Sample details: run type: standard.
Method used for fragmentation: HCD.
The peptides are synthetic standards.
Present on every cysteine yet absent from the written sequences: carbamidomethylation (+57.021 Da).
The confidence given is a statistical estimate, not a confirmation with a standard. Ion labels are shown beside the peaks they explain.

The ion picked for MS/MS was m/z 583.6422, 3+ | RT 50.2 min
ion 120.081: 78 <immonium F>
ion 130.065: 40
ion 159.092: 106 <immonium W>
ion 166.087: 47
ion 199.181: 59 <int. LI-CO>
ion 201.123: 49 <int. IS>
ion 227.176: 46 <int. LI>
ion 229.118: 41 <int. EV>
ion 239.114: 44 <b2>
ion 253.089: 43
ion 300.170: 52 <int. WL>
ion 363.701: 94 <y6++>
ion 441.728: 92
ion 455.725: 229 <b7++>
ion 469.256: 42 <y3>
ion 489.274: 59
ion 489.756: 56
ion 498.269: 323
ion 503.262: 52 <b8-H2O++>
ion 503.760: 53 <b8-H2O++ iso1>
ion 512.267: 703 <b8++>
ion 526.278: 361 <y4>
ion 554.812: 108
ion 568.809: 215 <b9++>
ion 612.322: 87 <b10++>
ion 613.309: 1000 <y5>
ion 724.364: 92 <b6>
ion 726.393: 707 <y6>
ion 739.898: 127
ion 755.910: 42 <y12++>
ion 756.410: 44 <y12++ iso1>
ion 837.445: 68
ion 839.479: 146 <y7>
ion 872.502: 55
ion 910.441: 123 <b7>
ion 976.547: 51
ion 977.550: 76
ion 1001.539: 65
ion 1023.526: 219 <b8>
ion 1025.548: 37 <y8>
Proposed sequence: THKEVEWLISGFFR
How sure: near certain, 99%
Mods: none
Formula: C83H121N21O21
Error: +0.1 ppm
Share of listed intensity explained: 80%